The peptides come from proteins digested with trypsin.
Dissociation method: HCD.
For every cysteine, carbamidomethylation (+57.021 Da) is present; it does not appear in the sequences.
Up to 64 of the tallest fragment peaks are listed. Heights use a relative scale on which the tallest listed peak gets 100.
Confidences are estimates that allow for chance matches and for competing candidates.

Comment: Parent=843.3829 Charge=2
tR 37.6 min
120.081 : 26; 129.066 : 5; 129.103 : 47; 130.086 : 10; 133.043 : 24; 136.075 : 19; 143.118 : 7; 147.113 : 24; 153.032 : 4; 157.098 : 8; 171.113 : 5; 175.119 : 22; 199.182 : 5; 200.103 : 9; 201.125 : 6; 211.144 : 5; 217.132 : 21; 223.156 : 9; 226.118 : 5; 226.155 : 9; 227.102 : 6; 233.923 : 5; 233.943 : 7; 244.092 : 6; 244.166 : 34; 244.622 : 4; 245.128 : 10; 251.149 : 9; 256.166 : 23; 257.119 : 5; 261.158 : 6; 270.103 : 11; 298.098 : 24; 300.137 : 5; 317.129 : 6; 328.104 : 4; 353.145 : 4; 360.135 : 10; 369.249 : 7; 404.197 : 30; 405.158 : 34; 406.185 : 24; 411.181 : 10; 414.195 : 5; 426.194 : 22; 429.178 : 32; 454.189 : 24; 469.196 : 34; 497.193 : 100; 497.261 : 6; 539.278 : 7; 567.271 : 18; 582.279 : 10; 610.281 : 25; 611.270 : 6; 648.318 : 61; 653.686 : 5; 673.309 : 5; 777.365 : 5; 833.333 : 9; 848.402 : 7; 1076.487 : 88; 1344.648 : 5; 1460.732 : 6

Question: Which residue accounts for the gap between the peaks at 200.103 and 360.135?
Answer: The gap is 160.032, which matches cysteine (C) with carbamidomethylation, residue mass 160.031.

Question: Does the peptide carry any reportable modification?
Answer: Yes. Modification(s): carbamylation on the N-terminus.

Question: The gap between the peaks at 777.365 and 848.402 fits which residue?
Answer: Measured gap 71.037 versus residue mass 71.037: a match to alanine (A).

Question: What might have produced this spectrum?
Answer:
1. [Carbamyl]-GVCHIPMAEPFCPK: 99%

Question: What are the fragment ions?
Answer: y1 = 147.113 | y2 = 244.166 | y3 = 404.197 | y5 = 648.318 | y6 = 777.365 | y7 = 848.402 | y9 = 1076.487 | b2 = 200.103 | b3 = 360.135 | b4 = 497.193 | b5 = 610.281 | y1-H2O = 129.103 | y1-NH3 = 130.086 | y2-H2O = 226.155 | a4 = 469.196 | a5 = 582.279 | internal IP = 211.144 | internal HI-CO = 223.156 | internal EP = 227.102 | internal PF = 245.128 | internal HI = 251.149 | internal CH-CO = 270.103 | internal CH = 298.098 | internal PMA = 300.137 | internal PFC = 405.158 | internal CHI = 411.181 | internal PMAE = 429.178 | immonium F = 120.081 | immonium C(cam) = 133.043

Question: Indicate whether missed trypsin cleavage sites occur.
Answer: Missed cleavages: none.

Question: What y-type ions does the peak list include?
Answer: y1, y2, y3, y5, y6, y7 and y9.